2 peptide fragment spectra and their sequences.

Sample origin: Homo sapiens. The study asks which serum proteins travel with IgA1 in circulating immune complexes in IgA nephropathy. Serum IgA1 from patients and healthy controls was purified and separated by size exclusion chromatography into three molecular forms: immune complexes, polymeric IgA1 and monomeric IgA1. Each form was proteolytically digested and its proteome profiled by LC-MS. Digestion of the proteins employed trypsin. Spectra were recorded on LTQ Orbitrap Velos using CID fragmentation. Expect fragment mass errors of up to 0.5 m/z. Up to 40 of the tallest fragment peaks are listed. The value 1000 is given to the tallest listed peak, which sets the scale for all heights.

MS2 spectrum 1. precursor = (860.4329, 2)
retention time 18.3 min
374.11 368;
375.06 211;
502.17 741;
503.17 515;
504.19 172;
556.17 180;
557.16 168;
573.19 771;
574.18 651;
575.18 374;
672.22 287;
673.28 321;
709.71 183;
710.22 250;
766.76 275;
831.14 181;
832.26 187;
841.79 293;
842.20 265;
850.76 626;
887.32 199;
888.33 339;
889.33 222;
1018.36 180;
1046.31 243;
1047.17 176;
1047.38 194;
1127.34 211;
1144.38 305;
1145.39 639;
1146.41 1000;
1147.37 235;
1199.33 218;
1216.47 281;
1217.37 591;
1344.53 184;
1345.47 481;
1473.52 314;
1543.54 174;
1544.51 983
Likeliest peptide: M[Oxidation]VQAGAEKDAQSISLR 0.90
Bonds covered: 5 of 15; Protein match: Isoform 4 of Poly(ADP-ribose) glycohydrolase (PARG, Q86W56-4); Order not fixed by the main ion series: M1-V2, Q3-G5, E7-K8, D9-Q11, S12-R16
Peak annotations: 1146.41 y_10; 1217.37 y_11; 1473.52 y_14; 831.14 b_8; 1145.39 b_11; 573.19 b_11^2; 1199.33 y_11-H2O; 556.17 b_6-H2O; 1127.34 b_11-H2O; 375.06 y_3 or b_3; 673.28 y_13^2 or b_13^2; 1345.47 y_13 or b_13; 1147.37 y_10+i

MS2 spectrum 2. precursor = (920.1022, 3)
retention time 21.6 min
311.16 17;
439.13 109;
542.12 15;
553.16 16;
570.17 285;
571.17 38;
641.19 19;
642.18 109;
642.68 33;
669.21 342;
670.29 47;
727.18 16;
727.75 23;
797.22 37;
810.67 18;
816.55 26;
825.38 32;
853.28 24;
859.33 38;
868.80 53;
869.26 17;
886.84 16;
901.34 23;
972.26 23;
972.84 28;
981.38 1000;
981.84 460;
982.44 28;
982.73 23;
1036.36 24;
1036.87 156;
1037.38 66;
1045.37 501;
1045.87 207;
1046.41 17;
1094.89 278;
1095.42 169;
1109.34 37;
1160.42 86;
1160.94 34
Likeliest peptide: [Gln->pyro-Glu]-QAQQMVQPQSPVAVSQSKPGCYDNGK 0.90
Bonds covered: 11 of 25; Protein match: Fibronectin (FN1, P02751); Order not fixed by the main ion series: Q1-Q3, P8-Q9, P11-V12, A13-V14, S15-S17, P19-K26
Peak annotations: 853.28 y_8; 981.38 y_9; 642.18 y_12^2; 727.75 y_14^2; 825.38 y_16^2; 868.80 y_17^2; 981.84 y_19^2; 1045.37 y_20^2; 1094.89 y_21^2; 1160.42 y_22^2; 311.16 b_3; 439.13 b_4; 570.17 b_5; 669.21 b_6; 797.22 b_7; 1109.34 b_10; 1036.87 y_20-NH3^2 or y_20-H2O^2; 571.17 b_5+i; 670.29 b_6+i